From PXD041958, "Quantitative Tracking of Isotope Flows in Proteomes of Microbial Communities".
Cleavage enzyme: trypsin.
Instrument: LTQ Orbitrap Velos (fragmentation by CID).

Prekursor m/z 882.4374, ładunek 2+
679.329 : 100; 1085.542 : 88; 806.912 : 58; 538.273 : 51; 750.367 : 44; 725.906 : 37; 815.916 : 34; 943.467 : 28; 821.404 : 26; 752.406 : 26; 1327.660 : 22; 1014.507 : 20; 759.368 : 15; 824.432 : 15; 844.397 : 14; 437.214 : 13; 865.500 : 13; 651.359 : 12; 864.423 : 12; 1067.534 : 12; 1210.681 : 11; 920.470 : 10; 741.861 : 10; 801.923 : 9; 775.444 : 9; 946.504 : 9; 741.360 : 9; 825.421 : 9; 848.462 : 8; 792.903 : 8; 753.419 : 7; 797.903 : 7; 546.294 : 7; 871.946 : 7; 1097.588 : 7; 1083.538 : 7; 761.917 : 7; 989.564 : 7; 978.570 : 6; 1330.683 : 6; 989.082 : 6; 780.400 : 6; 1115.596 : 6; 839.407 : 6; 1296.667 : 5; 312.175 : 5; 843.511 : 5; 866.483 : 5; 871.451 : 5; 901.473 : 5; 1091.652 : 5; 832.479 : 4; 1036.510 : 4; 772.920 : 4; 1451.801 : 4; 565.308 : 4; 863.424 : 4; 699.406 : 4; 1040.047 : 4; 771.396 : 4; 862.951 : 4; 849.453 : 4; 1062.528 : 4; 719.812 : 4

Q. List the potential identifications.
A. EHGIPFYVAAPFSTID (99%)

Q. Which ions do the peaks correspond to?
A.
ion	m/z
b4	437.214
int(PFSTI)	546.294
y6	679.329
y7	750.367
b14++	759.368
b15-H2O++	806.912
b15++	815.916
y8	821.404
b7	844.397
y9	920.470
b8	943.467
b9	1014.507
b10-H2O	1067.534
y10	1083.538
b10	1085.542
y12	1327.660

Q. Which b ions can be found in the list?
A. b4, b7, b8, b9, b10, b14 and b15.